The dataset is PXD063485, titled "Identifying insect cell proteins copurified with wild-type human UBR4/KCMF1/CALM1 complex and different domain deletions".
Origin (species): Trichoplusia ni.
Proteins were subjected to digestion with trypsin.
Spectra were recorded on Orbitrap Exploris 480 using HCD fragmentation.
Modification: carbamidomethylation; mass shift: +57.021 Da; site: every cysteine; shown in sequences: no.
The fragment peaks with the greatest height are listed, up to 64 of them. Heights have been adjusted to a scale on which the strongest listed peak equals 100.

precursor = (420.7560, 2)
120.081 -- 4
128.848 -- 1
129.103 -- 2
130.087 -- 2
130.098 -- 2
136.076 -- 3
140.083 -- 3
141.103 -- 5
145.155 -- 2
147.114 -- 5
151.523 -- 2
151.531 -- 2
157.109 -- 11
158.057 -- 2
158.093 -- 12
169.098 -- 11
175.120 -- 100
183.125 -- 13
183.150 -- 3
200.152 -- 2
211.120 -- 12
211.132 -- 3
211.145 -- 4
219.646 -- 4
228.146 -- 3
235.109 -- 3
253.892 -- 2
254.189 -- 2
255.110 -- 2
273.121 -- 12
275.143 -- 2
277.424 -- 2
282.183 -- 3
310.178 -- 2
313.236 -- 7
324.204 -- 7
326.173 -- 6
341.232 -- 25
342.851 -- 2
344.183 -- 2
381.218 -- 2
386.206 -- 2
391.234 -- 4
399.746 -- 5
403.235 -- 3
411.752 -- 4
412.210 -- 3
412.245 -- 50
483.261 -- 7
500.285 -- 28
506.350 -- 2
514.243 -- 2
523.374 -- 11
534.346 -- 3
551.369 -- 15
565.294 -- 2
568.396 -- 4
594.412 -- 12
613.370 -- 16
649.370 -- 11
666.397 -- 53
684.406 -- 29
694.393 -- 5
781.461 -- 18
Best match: RALPLDR, almost certain, 99%
Molecular formula: C36H65N13O10 | Monoisotopic mass: 839.4977 Da | Mass error: -0.3 ppm | Backbone bonds with an ion: 6 of 6 | Observed mass: 839.497 Da | Residues whose order the peaks leave open: none
Identified fragments:
175.120 y(1)
403.235 y(3)
500.285 y(4)
613.370 y(5)
684.406 y(6)
228.146 b(2)
341.232 b(3)
219.646 b(4)++
551.369 b(5)
666.397 b(6)
157.109 y(1)-H2O
158.093 y(1)-NH3
273.121 y(2)-NH3
386.206 y(3)-NH3
483.261 y(4)-NH3
211.120 b(2)-NH3
324.204 b(3)-NH3
211.132 b(4)-NH3++
534.346 b(5)-NH3
649.370 b(6)-NH3
200.152 a(2)
313.236 a(3)
523.374 a(5)
411.752 prec-H2O++
412.245 prec-NH3++
183.150 int LP-CO
211.145 int LP
282.183 int ALP
326.173 int PLD